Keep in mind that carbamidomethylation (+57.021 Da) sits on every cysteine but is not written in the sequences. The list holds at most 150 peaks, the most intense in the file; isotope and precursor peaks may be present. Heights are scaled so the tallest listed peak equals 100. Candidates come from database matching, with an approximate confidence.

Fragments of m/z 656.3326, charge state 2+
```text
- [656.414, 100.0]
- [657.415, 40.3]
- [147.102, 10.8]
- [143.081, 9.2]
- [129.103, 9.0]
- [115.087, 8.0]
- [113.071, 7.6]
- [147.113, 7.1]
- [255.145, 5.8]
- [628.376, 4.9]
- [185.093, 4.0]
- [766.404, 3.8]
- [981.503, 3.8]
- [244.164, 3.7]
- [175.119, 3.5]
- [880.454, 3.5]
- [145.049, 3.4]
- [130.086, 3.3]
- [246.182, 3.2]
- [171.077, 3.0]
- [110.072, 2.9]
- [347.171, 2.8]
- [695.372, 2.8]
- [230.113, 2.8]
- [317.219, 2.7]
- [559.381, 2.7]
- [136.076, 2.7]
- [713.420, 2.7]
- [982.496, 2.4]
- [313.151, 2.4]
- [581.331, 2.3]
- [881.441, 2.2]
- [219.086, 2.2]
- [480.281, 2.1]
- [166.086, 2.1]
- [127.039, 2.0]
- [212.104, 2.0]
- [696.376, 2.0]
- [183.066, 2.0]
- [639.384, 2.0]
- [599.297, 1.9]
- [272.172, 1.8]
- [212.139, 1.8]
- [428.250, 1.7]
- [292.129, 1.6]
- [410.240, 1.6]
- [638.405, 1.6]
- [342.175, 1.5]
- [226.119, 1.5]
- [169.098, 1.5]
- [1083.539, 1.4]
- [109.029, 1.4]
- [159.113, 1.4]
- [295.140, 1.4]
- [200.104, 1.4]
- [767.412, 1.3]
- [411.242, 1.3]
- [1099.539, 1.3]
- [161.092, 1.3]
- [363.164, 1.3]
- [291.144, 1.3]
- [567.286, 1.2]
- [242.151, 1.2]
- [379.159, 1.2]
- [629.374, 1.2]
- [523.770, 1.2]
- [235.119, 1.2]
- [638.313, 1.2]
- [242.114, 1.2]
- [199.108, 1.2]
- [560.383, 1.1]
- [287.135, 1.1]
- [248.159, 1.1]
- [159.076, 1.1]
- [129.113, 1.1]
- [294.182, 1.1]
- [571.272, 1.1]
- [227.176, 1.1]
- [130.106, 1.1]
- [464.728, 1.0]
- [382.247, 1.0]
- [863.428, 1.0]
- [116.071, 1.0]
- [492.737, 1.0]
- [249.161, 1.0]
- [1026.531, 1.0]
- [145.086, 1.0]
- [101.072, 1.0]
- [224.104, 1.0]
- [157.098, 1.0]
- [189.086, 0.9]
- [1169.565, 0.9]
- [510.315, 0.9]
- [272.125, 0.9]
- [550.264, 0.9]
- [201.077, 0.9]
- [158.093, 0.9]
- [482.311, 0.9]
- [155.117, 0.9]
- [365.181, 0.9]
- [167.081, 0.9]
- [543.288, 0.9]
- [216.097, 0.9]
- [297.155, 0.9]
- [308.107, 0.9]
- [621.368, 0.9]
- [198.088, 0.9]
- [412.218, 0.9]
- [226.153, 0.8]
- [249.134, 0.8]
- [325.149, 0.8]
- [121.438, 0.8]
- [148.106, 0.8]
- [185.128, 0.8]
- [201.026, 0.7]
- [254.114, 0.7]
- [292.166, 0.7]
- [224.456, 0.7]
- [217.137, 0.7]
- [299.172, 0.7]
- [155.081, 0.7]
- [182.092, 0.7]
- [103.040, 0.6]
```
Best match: AASTTNANTYAVK [near certain]
Modified residues: none; Theoretical neutral mass: 1310.6466 Da; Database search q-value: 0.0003; Residues the ladder does not order: none
Identified fragments:
  147.11 y_1
  246.18 y_2
  317.22 y_3
  480.28 y_4
  581.33 y_5
  695.37 y_6
  766.40 y_7
  880.45 y_8
  981.50 y_9
  143.08 b_2
  230.11 b_3
  129.10 y_1-H2O
  130.09 y_1-NH3
  863.43 y_8-NH3
  212.10 b_3-H2O
  313.15 b_4-H2O
  115.09 a_2
  287.14 internal-TNA
  379.16 internal-NTY
  136.08 Y immonium
  130.11 y_1-H2O isotope
  696.38 y_6 isotope
  767.41 y_7 isotope

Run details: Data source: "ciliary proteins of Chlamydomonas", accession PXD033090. The sample was sourced from Chlamydomonas reinhardtii. Sample details: strain: 21gr (CC-1690, mt+); genotype: wild type; material: cilia. The peptides result from digestion with trypsin. The measurements used Q Exactive HF as the mass spectrometer and HCD for fragmentation.